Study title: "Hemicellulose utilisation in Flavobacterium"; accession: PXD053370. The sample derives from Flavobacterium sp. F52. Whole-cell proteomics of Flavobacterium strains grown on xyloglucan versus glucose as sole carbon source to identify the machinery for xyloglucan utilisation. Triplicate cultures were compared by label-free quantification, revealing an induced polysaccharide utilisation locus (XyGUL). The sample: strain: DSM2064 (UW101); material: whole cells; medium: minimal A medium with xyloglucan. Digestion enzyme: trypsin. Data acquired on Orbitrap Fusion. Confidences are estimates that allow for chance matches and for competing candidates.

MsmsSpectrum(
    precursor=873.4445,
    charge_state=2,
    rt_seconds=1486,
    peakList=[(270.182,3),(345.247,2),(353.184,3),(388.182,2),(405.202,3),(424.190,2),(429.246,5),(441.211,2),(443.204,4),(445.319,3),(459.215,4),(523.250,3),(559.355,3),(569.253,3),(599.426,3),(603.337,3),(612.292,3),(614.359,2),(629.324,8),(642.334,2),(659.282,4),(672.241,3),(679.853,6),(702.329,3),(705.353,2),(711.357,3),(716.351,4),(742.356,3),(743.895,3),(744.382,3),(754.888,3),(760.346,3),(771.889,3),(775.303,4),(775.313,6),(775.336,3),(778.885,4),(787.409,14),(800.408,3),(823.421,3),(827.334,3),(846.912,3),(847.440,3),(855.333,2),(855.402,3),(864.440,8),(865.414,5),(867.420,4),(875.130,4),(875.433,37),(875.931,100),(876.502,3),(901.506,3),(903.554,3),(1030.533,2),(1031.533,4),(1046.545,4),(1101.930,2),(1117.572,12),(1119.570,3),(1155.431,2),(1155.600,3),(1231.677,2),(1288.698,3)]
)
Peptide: TASQAGISEEDNVVVVK
Conf.: 99%
Modifications: none
Formula: C73H124N20O29
Calculated mass: 1744.8843 Da
Backbone bonds with an ion: 8 of 16
Precursor neutral mass: 1744.874 Da
Fragment ions: y3 345.247, b4 388.182, b5-H2O 441.211, b5 459.215, b7-NH3 612.292, b7 629.324, y13++ 679.853, b8 716.351, y14++ 743.895, y15-NH3++ 778.885, y15++ 787.409, parent-H2O++ 864.440, y8 901.506, y9 1030.533, y10 1117.572